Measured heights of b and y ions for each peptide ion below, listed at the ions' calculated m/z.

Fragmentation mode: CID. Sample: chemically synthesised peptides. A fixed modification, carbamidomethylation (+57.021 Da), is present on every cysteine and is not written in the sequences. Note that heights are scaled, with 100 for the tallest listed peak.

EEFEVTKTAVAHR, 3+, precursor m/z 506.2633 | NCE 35
• 156.593 → 1.5 "y2++"
• 175.119 → 6.1 "y1"
• 192.111 → 6.1 "y3++"
• 241.645 → 25.8 "y4++"
• 259.092 → 4.5 "b2"
• 277.164 → 22.7 "y5++"
• 312.178 → 19.7 "y2"
• 327.688 → 9.1 "y6++"
• 383.215 → 74.2 "y3"
• 391.735 → 15.1 "y7++"
• 432.211 → 1.5 "b7++"
• 442.259 → 69.7 "y8++"
• 482.283 → 100.0 "y4"
• 491.793 → 86.4 "y9++"
• 518.253 → 6.1 "b9++"
• 553.320 → 19.7 "y5"
• 556.315 → 28.8 "y10++"
• 603.306 → 1.5 "b11++"
• 629.849 → 39.4 "y11++"
• 634.272 → 3.0 "b5"
• 654.368 → 12.1 "y6"
• 671.836 → 6.1 "b12++"
• 694.370 → 3.0 "y12++"
• 735.320 → 1.5 "b6"

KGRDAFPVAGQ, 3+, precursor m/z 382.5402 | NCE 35
• 147.076 → 9.0 "y1"
• 186.124 → 3.0 "b2"
• 204.098 → 11.0 "y2"
• 275.135 → 5.0 "y3"
• 338.182 → 2.0 "b6++"
• 436.243 → 46.0 "b8++"
• 471.256 → 2.0 "y5"
• 471.761 → 100.0 "b9++"
• 500.272 → 100.0 "b10++"
• 509.259 → 11.0 "y10++"

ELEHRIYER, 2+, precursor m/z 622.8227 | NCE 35
• 175.119 → 2.0 "y1"
• 304.162 → 2.0 "y2"
• 437.238 → 100.0 "y6++"
• 467.225 → 7.0 "y3"
• 471.246 → 1.0 "b7++"
• 501.759 → 4.0 "y7++"
• 535.767 → 3.0 "b8++"
• 558.301 → 54.0 "y8++"
• 580.309 → 14.0 "y4"
• 665.337 → 4.0 "b5"
• 736.410 → 1.0 "y5"
• 778.421 → 2.0 "b6"
• 941.484 → 5.0 "b7"
• 1070.526 → 26.0 "b8"

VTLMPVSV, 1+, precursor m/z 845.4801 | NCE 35
• 314.207 → 7.0 "b3"
• 401.239 → 100.0 "y4"
• 445.248 → 6.0 "b4"
• 532.280 → 18.0 "y5"
• 542.301 → 3.0 "b5"
• 641.369 → 31.0 "b6"
• 645.364 → 15.0 "y6"
• 728.401 → 30.0 "b7"
• 746.412 → 7.0 "y7"

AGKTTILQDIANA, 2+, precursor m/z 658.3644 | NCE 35
• 204.098 → 11.0 "y2"
• 257.161 → 4.0 "b3"
• 275.135 → 14.0 "y3"
• 343.216 → 2.0 "b7++"
• 358.208 → 8.0 "b4"
• 388.219 → 8.0 "y4"
• 459.256 → 14.0 "b5"
• 464.759 → 5.0 "b9++"
• 503.246 → 27.0 "y5"
• 521.301 → 13.0 "b10++"
• 556.819 → 13.0 "b11++"
• 572.340 → 100.0 "b6"
• 594.335 → 11.0 "y11++"
• 613.841 → 51.0 "b12++"
• 622.846 → 25.0 "y12++"
• 631.305 → 60.0 "y6"
• 685.424 → 61.0 "b7"
• 744.389 → 94.0 "y7"
• 813.483 → 82.0 "b8"
• 857.473 → 17.0 "y8"
• 928.510 → 37.0 "b9"
• 958.520 → 5.0 "y9"
• 1041.594 → 59.0 "b10"
• 1059.568 → 6.0 "y10"
• 1112.631 → 76.0 "b11"

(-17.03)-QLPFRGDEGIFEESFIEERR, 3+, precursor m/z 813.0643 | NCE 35
• 230.635 → 2.0 "y3++"
• 295.156 → 3.0 "y4++"
• 313.176 → 6.0 "b5++"
• 322.176 → 4.0 "b3"
• 331.220 → 19.0 "y2"
• 341.687 → 6.0 "b6++"
• 351.698 → 4.0 "y5++"
• 399.201 → 4.0 "b7++"
• 425.233 → 12.0 "y6++"
• 460.263 → 13.0 "y3"
• 463.722 → 2.0 "b8++"
• 469.245 → 55.0 "b4"
• 492.233 → 3.0 "b9++"
• 533.270 → 27.0 "y8++"
• 548.775 → 5.0 "b10++"
• 589.305 → 11.0 "y4"
• 597.791 → 13.0 "y9++"
• 622.309 → 10.0 "b11++"
• 625.346 → 20.0 "b5"
• 671.325 → 26.0 "y10++"
• 682.367 → 23.0 "b6"
• 686.830 → 15.0 "b12++"
• 702.389 → 23.0 "y5"
• 727.867 → 22.0 "y11++"
• 751.352 → 11.0 "b13++"
• 756.378 → 100.0 "y12++"
• 794.868 → 76.0 "b14++"
• 797.394 → 82.0 "b7"
• 820.899 → 17.0 "y13++"
• 849.458 → 12.0 "y6"
• 868.402 → 10.0 "b15++"
• 878.413 → 19.0 "y14++"
• 906.924 → 80.0 "y15++"
• 924.944 → 11.0 "b16++"
• 926.437 → 38.0 "b8"
• 936.490 → 19.0 "y7"
• 983.458 → 50.0 "b9"
• 984.974 → 25.0 "y16++"
• 989.465 → 22.0 "b17++"
• 1053.986 → 16.0 "b18++"
• 1058.508 → 6.0 "y17++"
• 1065.532 → 10.0 "y8"
• 1096.542 → 86.0 "b10"
• 1107.035 → 15.0 "y18++"
• 1132.037 → 40.0 "b19++"
• 1163.577 → 4.0 "y19++"
• 1194.575 → 4.0 "y9"
• 1243.611 → 22.0 "b11"
• 1341.643 → 1.0 "y10"
• 1372.653 → 22.0 "b12"
• 1501.696 → 19.0 "b13"
• 1588.728 → 5.0 "b14"
• 1735.796 → 4.0 "b15"
• 1848.880 → 2.0 "b16"
• 1977.923 → 9.0 "b17"

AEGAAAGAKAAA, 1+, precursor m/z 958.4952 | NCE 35
• 329.146 → 2.0 "b4"
• 360.224 → 4.0 "y4"
• 400.183 → 2.0 "b5"
• 431.261 → 3.0 "y5"
• 471.220 → 6.0 "b6"
• 488.283 → 7.0 "y6"
• 528.241 → 8.0 "b7"
• 559.320 → 6.0 "y7"
• 599.278 → 16.0 "b8"
• 630.357 → 3.0 "y8"
• 701.394 → 1.0 "y9"
• 727.373 → 36.0 "b9"
• 758.416 → 4.0 "y10"
• 798.410 → 84.0 "b10"
• 869.448 → 100.0 "b11"
• 887.458 → 3.0 "y11"

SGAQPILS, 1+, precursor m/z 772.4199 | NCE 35
• 344.156 → 3.0 "b4"
• 429.271 → 49.0 "y4"
• 441.209 → 1.0 "b5"
• 554.293 → 27.0 "b6"
• 557.329 → 4.0 "y5"
• 667.377 → 100.0 "b7"